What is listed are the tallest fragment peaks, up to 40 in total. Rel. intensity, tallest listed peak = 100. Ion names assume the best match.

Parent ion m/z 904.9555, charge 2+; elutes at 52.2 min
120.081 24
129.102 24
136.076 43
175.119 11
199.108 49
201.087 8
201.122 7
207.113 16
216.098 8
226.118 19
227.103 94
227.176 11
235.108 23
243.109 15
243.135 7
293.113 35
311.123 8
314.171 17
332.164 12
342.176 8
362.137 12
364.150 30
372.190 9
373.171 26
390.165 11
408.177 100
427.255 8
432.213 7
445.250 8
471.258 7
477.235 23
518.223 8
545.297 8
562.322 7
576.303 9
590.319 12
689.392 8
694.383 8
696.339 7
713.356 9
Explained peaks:
| m/z | ion |
|---|---|
| 311.123 | y2 |
| 408.177 | y3 |
| 235.108 | b2 |
| 364.150 | b3 |
| 477.235 | b4 |
| 590.319 | b5 |
| 689.392 | b6 |
| 293.113 | y2-H2O |
| 390.165 | y3-H2O |
| 518.223 | y4-H2O |
| 207.113 | a2 |
| 562.322 | a5 |
| 199.108 | internal-PE-CO |
| 201.087 | internal-AE |
| 216.098 | internal-SQ |
| 226.118 | internal-QP |
| 227.103 | internal-PE |
| 227.176 | internal-LL |
| 243.109 | internal-NQ |
| 243.135 | internal-EL |
| 314.171 | internal-AEL |
| 342.176 | internal-VNQ |
| 372.190 | internal-VSQG |
| 427.255 | internal-AELL |
| 136.076 | imm(Y) |
Candidate: YAELLVSQGVVNQPEY (90%)
PTMs: none
Monoisotopic mass: 1807.8992 Da
Cleavages seen: 7 of 15
Observed mass: 1807.896 Da
Termini: one end was not made by the enzyme

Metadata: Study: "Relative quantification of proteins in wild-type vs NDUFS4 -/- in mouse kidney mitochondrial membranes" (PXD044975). Sample source (organism): Mus musculus. Sample details: material: kidney mitochondrial membranes; genotype: wild type; health: healthy; time: age 4-5 weeks. For digestion, trypsin was used. Fragmentation was carried out by HCD, with Q Exactive HF as the instrument.